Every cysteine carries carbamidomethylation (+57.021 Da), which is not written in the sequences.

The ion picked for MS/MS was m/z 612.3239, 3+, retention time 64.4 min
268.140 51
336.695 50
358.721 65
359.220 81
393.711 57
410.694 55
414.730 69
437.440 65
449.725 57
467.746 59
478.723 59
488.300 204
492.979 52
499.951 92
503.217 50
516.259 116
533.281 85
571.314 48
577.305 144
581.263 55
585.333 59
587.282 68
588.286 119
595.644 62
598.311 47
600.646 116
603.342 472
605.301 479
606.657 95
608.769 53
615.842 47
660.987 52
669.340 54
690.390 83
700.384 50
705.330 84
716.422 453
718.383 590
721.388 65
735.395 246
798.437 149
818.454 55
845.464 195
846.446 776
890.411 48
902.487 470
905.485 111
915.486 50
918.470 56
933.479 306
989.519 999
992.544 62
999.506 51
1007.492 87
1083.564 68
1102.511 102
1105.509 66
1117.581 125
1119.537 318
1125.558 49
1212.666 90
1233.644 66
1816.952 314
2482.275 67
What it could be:
  ERFTALQSGEIDILSR, fairly confident, 90%
PTMs: none; Elemental formula: C79H131N23O27; Calculated monoisotopic mass: 1833.9585 Da; Precursor mass error: -4.7 ppm; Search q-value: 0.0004
Fragment annotation:
268.140 → b2-H2O
358.721 → y6²⁺
414.730 → y7-NH3²⁺
516.259 → b4-H2O
577.305 → a5
585.333 → y5-H2O
587.282 → b5-H2O
603.342 → y5
605.301 → b5
606.657 → prec-NH3³⁺
615.842 → y11²⁺
690.390 → a6
700.384 → b6-H2O
716.422 → y6
718.383 → b6
845.464 → y7
846.446 → b7
902.487 → y8
905.485 → a8
933.479 → b8
989.519 → y9
1102.511 → b10-NH3
1117.581 → y10
1119.537 → b10
1212.666 → y11-H2O

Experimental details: Proteins were cut into peptides with trypsin. The measurements were made on timsTOF Pro.